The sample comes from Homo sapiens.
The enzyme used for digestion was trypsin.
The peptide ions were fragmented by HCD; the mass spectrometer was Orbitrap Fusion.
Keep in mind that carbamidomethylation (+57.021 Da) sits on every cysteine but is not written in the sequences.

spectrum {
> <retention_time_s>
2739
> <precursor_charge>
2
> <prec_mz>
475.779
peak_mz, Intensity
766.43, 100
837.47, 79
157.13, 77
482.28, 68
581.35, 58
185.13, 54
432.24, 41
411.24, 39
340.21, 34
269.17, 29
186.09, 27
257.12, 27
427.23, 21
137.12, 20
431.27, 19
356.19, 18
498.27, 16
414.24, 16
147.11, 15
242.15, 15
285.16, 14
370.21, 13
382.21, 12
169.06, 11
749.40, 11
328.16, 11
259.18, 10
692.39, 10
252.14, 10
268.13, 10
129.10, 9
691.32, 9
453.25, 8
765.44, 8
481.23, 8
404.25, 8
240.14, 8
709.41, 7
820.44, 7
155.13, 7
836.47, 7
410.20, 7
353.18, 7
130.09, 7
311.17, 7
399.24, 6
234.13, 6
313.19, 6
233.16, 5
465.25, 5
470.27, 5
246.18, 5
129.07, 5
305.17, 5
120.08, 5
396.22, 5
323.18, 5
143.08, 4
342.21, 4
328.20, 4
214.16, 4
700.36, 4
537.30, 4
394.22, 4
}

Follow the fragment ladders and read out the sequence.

Precursor: m/z 475.779; charge: 2+; neutral mass: 949.543 Da.

Reading from the C-terminal end, the y series starts at water plus a proton (19.018):
y1 155.13: +136.11 = K(+8.01)
y2 269.17: +114.04 = N
y3 340.21: +71.04 = A
y4 411.24: +71.03 = A
y5 482.28: +71.04 = A
y6 581.35: +99.07 = V
y7 709.41: +128.06 = Q
y8 766.43: +57.02 = G
y9 837.47: +71.04 = A
Delta mass, final y ion to intact peptide (MH+): 113.08 = L/I

Stepping through the b ions from the N-terminus, beginning from a proton (1.007):
b2 185.13: +184.12 = a gap (could be A + L/I, in either order)
b3 242.15: +57.02 = G
b4 370.21: +128.06 = Q

The matched peptide reads IAGQVAAANK[+8.0142] and has a calculated mass of 949.544 Da. The steps do not tell L from I, so the letters chosen there are not shown by the ladders.

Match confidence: confident, 99%
Peak identities: 129.07: AG internal, 137.12: y(1)-H2O, 143.08: AA internal, 155.13: y(1), 157.13: a(2), 185.13: b(2), 186.09: GQ internal, 242.15: b(3), 252.14: y(2)-NH3, 257.12: AGQ internal, 269.17: y(2), 285.16: GQV internal, 313.19: VAAA internal, 323.18: y(3)-NH3, 328.16: AAAN internal, 340.21: y(3), 342.21: a(4), 353.18: b(4)-NH3, 356.19: AGQV internal, 370.21: b(4), 394.22: y(4)-NH3, 411.24: y(4), 465.25: y(5)-NH3, 482.28: y(5), 581.35: y(6), 692.39: y(7)-NH3, 709.41: y(7), 749.40: y(8)-NH3, 766.43: y(8), 820.44: y(9)-NH3, 837.47: y(9)